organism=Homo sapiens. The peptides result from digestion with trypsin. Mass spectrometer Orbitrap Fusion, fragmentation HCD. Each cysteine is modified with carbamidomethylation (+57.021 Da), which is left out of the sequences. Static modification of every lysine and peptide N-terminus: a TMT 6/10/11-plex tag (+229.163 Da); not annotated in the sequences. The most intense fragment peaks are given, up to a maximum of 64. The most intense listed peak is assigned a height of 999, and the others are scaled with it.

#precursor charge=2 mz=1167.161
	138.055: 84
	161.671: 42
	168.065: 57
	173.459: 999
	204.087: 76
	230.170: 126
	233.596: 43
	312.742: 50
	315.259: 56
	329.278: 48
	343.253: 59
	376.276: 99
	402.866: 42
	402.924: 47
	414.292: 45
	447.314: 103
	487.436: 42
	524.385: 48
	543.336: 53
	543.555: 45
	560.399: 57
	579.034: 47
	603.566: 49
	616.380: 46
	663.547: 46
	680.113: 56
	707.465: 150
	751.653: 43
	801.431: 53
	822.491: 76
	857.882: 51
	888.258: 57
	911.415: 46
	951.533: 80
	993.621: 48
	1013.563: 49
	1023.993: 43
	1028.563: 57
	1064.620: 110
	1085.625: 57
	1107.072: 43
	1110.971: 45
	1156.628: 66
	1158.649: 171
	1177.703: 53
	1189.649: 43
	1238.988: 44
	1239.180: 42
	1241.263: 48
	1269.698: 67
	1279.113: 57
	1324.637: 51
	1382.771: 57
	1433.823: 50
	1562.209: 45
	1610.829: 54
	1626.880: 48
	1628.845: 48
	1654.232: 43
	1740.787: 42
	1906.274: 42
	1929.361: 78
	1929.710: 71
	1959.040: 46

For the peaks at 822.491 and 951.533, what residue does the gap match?
A gap of 129.042 fits glutamate (E), residue mass 129.043.

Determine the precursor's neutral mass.
2332.307 Da, obtained as 2 × (m/z − 1.00728).

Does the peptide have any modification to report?
Negative.

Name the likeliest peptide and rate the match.
LAESGNLNQLIEDFLAK
How sure: 99%
Lower-ranked matches: none

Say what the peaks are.
230.170 whole tag, 315.259 a1, 343.253 b1, 376.276 y1, 414.292 b2, 447.314 y2, 543.336 b3, 560.399 y3, 707.465 y4, 801.431 b6, 822.491 y5, 951.533 y6, 1028.563 b8, 1064.620 y7, 1156.628 b9, 1158.649 precursor-17^2, 1177.703 y8, 1269.698 b10, 1382.771 b11

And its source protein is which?
Coiled-coil domain-containing protein 63 (CCDC63, Q8NA47), residues 313 to 329.